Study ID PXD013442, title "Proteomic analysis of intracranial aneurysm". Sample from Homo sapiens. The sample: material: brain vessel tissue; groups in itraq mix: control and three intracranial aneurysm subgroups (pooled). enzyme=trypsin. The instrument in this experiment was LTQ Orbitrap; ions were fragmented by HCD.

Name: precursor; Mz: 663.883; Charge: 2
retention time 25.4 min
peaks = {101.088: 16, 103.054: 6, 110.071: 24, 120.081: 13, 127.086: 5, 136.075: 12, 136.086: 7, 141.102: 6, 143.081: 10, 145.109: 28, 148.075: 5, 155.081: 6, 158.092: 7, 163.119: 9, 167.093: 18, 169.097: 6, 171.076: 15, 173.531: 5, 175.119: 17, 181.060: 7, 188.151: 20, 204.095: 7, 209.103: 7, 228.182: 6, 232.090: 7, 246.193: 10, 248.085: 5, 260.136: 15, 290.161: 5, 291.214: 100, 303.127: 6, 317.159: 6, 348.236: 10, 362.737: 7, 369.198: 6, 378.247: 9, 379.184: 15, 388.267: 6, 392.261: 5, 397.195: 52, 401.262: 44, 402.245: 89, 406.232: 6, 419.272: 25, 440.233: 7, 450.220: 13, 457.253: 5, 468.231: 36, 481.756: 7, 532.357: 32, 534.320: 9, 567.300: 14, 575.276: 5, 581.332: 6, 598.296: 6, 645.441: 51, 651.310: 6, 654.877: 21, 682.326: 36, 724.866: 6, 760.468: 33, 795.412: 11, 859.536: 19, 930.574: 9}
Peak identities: y1 +K(+144.10) at 291.21, y2 +Q at 419.27, y3 +I at 532.36, y4 +L at 645.44, y5 +D at 760.47, y6 +V at 859.54, y7 +A at 930.57, y8^2 +H at 534.32, b1 +(+144.10)-D at 260.14, b2 +H at 397.20, b3 +A at 468.23, b4 +V at 567.30, b5 +D at 682.33, b6 +L at 795.41, y2-H2O at 401.26, y2-NH3 at 402.25, b2-H2O at 379.18, b3-H2O at 450.22, a2 at 369.20, a3 at 440.23, precursor-H2O^2 at 654.88, int. HA at 209.10, Imm-H at 110.07, cleaved tag at 145.11
Top hit: (+144.10)-DHAVDLIQK(+144.10) [high]
Modified residues: an iTRAQ 4-plex tag on the N-terminus and an iTRAQ 4-plex tag on K9 | Monoisotopic mass: 1325.7547 Da | Matched intensity: 68% | Precursor neutral mass: 1325.751 Da